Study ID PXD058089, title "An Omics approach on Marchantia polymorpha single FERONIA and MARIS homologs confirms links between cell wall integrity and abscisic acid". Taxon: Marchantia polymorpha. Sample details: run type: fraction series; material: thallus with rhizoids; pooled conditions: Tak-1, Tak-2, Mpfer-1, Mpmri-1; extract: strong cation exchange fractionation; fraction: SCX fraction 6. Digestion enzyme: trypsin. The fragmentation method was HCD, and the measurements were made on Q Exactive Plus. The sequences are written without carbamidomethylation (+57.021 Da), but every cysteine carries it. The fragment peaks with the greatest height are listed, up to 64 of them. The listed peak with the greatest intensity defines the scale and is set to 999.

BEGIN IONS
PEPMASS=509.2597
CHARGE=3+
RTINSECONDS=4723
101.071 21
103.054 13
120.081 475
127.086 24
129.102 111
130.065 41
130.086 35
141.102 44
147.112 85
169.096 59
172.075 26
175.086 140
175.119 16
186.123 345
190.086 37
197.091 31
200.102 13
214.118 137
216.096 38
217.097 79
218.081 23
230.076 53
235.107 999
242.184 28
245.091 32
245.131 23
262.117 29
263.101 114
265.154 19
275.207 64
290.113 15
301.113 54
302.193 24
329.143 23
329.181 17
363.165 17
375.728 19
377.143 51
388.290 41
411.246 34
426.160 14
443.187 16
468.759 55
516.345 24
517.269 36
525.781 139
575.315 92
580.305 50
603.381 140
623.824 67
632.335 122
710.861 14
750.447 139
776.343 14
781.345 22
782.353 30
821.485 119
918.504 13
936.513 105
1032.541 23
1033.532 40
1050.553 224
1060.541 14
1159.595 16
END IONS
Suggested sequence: DFNVNDAFSQLKK - 99%
Theoretical neutral mass: 1524.7573 Da
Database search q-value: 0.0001
Explained peaks: y1 147.112 | y2 275.207 | y3 388.290 | y4 516.345 | y5 603.381 | y5^2+ 302.193 | y6 750.447 | y6^2+ 375.728 | y7 821.485 | y7^2+ 411.246 | y8 936.513 | y8^2+ 468.759 | y9 1050.553 | y9^2+ 525.781 | y10^2+ 575.315 | y11^2+ 632.335 | b2 263.101 | b3 377.143 | y1-H2O 129.102 | y1-NH3 130.086 | y8-H2O 918.504 | y9-H2O 1032.541 | y9-NH3 1033.532 | y9-NH3^2+ 517.269 | y11-NH3^2+ 623.824 | b2-H2O 245.091 | a2 235.107 | internal NV-CO 186.123 | internal NV 214.118 | internal SQ 216.096 | internal ND 230.076 | internal LK 242.184 | internal FN 262.117 | internal NDA 301.113 | internal VND 329.143 | internal SQL 329.181 | internal FSQ 363.165 | internal NVND 443.187 | imm. Q 101.071 | imm. F 120.081